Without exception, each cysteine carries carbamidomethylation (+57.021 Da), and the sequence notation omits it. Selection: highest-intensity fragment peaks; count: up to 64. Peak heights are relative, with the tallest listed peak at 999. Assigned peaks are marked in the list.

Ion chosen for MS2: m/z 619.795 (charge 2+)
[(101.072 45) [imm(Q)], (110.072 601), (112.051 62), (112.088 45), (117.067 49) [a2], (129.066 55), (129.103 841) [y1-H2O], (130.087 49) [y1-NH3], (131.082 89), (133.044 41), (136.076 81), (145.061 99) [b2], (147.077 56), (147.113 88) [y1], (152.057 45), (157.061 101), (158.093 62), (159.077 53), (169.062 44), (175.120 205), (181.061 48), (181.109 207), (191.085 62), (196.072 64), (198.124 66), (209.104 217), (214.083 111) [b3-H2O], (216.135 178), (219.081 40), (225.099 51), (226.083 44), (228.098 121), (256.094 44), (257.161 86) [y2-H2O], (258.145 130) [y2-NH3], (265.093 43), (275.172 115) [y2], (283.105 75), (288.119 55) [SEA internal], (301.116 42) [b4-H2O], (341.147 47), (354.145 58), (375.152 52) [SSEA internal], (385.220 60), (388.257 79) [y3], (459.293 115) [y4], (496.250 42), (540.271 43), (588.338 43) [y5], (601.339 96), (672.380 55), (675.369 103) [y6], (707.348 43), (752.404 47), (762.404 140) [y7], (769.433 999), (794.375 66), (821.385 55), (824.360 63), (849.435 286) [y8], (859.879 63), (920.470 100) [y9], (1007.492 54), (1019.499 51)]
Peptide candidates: {"GSSSASSSEALQK": "very strong, 99%"}
PTMs: none | Theoretical neutral mass: 1237.5786 Da | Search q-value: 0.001

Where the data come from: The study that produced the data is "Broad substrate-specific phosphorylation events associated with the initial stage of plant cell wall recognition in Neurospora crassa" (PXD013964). The sample is from Neurospora crassa. Peptides were produced with trypsin as the protease. Run on Q Exactive.